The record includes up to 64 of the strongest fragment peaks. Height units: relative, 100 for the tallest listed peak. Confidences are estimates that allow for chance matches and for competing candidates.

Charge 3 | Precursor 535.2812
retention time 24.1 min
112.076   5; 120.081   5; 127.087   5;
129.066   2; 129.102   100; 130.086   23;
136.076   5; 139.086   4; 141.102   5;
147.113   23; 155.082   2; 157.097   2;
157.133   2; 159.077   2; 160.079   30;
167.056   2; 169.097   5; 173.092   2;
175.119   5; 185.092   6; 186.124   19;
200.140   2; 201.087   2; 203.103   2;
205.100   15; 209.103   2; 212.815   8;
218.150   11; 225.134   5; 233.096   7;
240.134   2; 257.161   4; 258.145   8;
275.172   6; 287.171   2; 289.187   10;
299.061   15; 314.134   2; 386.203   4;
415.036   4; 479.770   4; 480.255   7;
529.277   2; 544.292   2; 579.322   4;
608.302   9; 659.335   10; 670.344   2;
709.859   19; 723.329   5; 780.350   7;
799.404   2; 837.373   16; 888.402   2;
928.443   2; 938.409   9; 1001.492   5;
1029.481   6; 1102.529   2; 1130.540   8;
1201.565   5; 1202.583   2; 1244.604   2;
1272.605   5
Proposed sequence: GKTTEEARAELEAAK
How sure: very high
Molecular formula: C66H114N20O26 | Calculated monoisotopic mass: 1602.8213 Da | Backbone bonds with an ion: 7 of 14 | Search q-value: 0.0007 | Source protein: Glucose-6-phosphate isomerase (DPMN_173383, A0A9D4E2K9) | Taxon: Dreissena polymorpha | Stretches of unproven order: G1-K2, T4-E5, A7-E12
Peak labels:
112.076   5 <none>; 120.081   5 <none>; 127.087   5 <none>;
129.066   2 <none>; 129.102   100 <y1-H2O>; 130.086   23 <y1-NH3>;
136.076   5 <none>; 139.086   4 <none>; 141.102   5 <none>;
147.113   23 <y1>; 155.082   2 <none>; 157.097   2 <none>;
157.133   2 <none>; 159.077   2 <none>; 160.079   30 <none>;
167.056   2 <none>; 169.097   5 <b2-NH3>; 173.092   2 <none>;
175.119   5 <none>; 185.092   6 <none>; 186.124   19 <b2>;
200.140   2 <y2-H2O>; 201.087   2 <none>; 203.103   2 <none>;
205.100   15 <none>; 209.103   2 <none>; 212.815   8 <none>;
218.150   11 <y2>; 225.134   5 <none>; 233.096   7 <none>;
240.134   2 <none>; 257.161   4 <none>; 258.145   8 <none>;
275.172   6 <none>; 287.171   2 <b3>; 289.187   10 <y3>;
299.061   15 <none>; 314.134   2 <none>; 386.203   4 <none>;
415.036   4 <none>; 479.770   4 <y9++>; 480.255   7 <none>;
529.277   2 <parent-H2O+++>; 544.292   2 <y10++>; 579.322   4 <none>;
608.302   9 <none>; 659.335   10 <y12++>; 670.344   2 <none>;
709.859   19 <y13++>; 723.329   5 <none>; 780.350   7 <none>;
799.404   2 <none>; 837.373   16 <none>; 888.402   2 <none>;
928.443   2 <none>; 938.409   9 <none>; 1001.492   5 <none>;
1029.481   6 <none>; 1102.529   2 <none>; 1130.540   8 <none>;
1201.565   5 <none>; 1202.583   2 <none>; 1244.604   2 <none>;
1272.605   5 <none>

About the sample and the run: The sample was obtained from Dreissena polymorpha. Cleavage enzyme: trypsin. The mass spectrometer was Q Exactive HF.